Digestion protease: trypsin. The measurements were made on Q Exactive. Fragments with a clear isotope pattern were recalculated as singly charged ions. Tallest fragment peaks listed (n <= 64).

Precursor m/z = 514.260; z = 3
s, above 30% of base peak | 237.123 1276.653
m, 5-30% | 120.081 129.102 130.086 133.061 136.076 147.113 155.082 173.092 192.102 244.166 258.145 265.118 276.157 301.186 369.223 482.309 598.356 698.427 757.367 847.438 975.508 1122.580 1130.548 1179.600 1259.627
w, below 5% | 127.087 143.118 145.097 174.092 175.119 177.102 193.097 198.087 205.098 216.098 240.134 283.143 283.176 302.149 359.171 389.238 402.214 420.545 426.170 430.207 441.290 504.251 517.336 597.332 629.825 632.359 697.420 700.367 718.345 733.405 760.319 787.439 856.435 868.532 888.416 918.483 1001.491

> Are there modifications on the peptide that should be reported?
No reportable modification.

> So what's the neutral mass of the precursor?
1539.758 Da, the result of (m/z minus 1.00728) times 3.

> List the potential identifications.
TYPGFGANTDKIEK
Est. probability: 0.99

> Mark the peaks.
147.11 y_1 +K | 276.16 y_2 +E | 389.24 y_3 +I | 517.34 y_4 +K | 632.36 y_5 +D | 733.41 y_6 +T | 847.44 y_7 +N | 918.48 y_8 +A | 975.51 y_9 +G | 1122.58 y_10 +F | 1179.60 y_11 +G | 1276.65 y_12 +P | 265.12 b_2 +TY | 129.10 y_1-H2O | 130.09 y_1-NH3 | 258.15 y_2-H2O | 1259.63 y_12-NH3 | 629.83 y_12-H2O++ | 237.12 a_2 | 127.09 internal PG-CO | 155.08 internal PG | 177.10 internal GF-CO | 198.09 internal NT-H2O | 205.10 internal GF | 216.10 internal NT | 302.15 internal PGF | 359.17 internal PGFG | 430.21 internal PGFGA | 120.08 immonium F | 136.08 immonium Y

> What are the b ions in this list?
b2.